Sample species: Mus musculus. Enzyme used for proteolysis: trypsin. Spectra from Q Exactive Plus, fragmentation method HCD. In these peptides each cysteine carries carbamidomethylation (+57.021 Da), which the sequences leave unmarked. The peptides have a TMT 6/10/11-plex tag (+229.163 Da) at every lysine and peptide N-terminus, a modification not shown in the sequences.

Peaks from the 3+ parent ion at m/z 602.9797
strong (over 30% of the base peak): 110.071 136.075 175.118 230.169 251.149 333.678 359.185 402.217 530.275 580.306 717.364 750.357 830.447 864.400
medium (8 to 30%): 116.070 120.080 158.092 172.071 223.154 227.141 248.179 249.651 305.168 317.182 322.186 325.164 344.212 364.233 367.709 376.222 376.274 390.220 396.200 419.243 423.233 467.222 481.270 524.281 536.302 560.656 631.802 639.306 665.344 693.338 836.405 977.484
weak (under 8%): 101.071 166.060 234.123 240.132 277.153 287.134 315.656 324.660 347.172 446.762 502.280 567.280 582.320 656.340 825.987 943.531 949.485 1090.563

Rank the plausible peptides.
GDQYGNILHLYER
Conf.: 0.99
Alternatives: none close

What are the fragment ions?
y1 (175.12), y3 (467.22), y4 (580.31), y5 (717.36), y5^2 (359.19), y6 (830.45), y7 (943.53), b2 (402.22), b3 (530.28), b4 (693.34), b5 (750.36), b6 (864.40), b7 (977.48), b8 (1090.56), y1-NH3 (158.09), y2-NH3 (287.13), a3 (502.28), a4 (665.34), a6 (836.41), a7 (949.49), internal GN (172.07), internal LH-CO (223.15), internal LH (251.15), internal LY (277.15), internal ILH (364.23), imm. Q (101.07), imm. H (110.07), imm. Y (136.08), intact tag (230.17)

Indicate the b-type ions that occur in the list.
b2, b3, b4, b5, b6, b7 and b8.